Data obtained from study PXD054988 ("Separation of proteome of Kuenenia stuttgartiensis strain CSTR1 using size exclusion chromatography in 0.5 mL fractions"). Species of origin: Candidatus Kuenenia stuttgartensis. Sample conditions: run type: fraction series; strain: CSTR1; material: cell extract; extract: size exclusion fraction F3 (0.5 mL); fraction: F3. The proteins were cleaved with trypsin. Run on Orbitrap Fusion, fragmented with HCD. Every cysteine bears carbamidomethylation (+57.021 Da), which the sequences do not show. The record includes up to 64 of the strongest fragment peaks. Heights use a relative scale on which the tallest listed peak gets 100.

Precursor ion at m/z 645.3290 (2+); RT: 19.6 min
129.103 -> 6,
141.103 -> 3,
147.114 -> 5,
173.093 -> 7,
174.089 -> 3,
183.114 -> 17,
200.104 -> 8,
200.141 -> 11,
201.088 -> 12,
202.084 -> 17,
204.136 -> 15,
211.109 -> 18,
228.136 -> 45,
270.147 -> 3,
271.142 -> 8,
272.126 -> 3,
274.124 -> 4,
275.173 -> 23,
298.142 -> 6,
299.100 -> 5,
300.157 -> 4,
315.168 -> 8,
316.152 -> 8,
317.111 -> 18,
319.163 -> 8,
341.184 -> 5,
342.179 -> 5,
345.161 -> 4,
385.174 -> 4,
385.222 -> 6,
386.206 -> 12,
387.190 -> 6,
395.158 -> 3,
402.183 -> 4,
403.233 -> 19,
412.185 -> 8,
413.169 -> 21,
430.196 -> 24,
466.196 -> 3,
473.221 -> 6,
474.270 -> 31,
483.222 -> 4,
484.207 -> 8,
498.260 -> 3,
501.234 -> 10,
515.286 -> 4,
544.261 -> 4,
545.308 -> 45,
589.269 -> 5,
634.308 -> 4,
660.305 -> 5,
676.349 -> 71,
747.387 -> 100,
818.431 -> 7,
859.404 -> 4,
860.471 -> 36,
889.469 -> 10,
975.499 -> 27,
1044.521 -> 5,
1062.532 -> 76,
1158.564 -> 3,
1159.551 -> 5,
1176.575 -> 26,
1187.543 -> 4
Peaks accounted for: {"147.114": "y1", "204.136": "y2", "275.173": "y3", "403.233": "y4", "474.270": "y5", "545.308": "y6", "676.349": "y7", "747.387": "y8", "860.471": "y9", "975.499": "y10", "1062.532": "y11", "1176.575": "y12", "228.136": "b2", "315.168": "b3", "430.196": "b4", "129.103": "y1-H2O", "385.222": "y4-H2O", "386.206": "y4-NH3", "1044.521": "y11-H2O", "1158.564": "y12-H2O", "1159.551": "y12-NH3", "211.109": "b2-NH3", "298.142": "b3-NH3", "412.185": "b4-H2O", "413.169": "b4-NH3", "200.141": "a2", "174.089": "NS-CO internal", "200.104": "AQ internal", "202.084": "NS internal", "271.142": "AAQ internal", "274.124": "AMA internal", "299.100": "NSD-H2O internal", "300.157": "DLA internal", "316.152": "SDL internal", "317.111": "NSD internal", "342.179": "AAQA internal", "345.161": "AMAA internal", "387.190": "SDLA internal", "402.183": "MAAQ internal"}
Best candidate: INSDLAMAAQAGK 99%
Formula: C53H92N16O19S
Calculated monoisotopic mass: 1288.6445 Da
Precursor mass error: -0.8 ppm
Cleavages seen: 12 of 12
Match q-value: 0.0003
Observed mass: 1288.643 Da
Residues whose order the peaks leave open: none